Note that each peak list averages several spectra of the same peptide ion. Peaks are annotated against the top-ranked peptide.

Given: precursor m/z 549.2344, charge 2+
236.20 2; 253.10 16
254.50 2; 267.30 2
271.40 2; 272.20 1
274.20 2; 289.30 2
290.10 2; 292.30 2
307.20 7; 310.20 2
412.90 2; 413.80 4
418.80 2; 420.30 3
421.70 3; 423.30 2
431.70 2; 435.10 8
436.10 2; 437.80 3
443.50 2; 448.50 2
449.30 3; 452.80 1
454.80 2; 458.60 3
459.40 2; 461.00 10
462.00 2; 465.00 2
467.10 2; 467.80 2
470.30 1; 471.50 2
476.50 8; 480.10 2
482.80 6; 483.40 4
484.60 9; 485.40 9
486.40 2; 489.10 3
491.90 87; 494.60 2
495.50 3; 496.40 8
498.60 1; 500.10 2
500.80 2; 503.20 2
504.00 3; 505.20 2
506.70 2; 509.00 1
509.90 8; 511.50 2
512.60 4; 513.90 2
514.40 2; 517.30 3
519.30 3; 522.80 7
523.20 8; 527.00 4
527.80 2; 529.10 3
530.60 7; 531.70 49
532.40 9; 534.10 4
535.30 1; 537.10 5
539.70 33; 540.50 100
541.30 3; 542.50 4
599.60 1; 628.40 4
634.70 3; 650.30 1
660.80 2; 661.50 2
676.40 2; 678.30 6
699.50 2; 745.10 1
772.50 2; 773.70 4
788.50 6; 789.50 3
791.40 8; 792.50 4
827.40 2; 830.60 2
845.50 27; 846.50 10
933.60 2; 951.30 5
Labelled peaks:
307.20  y2
420.30  y3
628.40  y5
788.50  y6
845.50  y7
491.90  y8²⁺
253.10  b2
310.20  b3
678.30  b6
791.40  b7
476.50  b8²⁺
523.20  b5-H2O
540.50  parent-H2O²⁺
789.50  y6 M+1
792.50  b7 M+1
846.50  y7 M+1
Match: DHGC[+57.0215]AHIC[+57.0215]K
Conf.: almost certain, 99%
Mods: carbamidomethylation on C4 and carbamidomethylation on C8; Share of listed intensity explained: 48%; Backbone bonds with an ion: 7 of 8; Stretches of unproven order: A5-H6

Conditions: This sample is of Rattus norvegicus origin. Fragmentation: CID. Low-resolution MS/MS; allow 0.5 m/z on fragment masses.